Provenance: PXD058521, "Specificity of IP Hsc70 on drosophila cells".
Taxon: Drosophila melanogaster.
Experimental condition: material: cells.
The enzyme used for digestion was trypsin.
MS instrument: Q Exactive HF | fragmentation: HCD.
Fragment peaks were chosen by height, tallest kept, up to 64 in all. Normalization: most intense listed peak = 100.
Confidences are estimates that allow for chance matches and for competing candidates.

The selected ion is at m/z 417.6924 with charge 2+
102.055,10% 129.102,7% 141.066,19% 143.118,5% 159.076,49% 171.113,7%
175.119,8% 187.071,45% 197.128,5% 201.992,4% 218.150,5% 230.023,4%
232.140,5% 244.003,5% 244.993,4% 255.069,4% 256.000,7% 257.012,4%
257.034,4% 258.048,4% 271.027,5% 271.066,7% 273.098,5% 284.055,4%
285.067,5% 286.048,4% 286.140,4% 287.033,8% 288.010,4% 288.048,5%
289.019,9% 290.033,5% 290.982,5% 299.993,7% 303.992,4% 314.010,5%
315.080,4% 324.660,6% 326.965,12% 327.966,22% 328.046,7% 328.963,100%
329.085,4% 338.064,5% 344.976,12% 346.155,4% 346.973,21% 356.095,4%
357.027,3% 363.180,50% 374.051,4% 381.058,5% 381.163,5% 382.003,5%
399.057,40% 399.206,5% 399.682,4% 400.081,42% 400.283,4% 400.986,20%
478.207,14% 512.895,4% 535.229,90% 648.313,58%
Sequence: GELGDMGR (confidence 0.99)
Mods: none | Chemical formula: C32H55N11O13S | Calculated mass: 833.3702 Da | Precursor mass error: +0.1 ppm | Explained intensity: 41% | Bond coverage: 6 of 7 | Source protein: Viking, isoform A (vkg, Q9VMV5) | Protein's organism: Drosophila melanogaster | Neutral mass: 833.370 Da | Residues the ladder does not order: G1-E2
Assignments:
102.055 immonium E
159.076 a2
175.119 y1
187.071 b2
232.140 y2
286.140 internal LGD
324.660 y6++
346.155 y3-NH3
363.180 y3
478.207 y4
535.229 y5
648.313 y6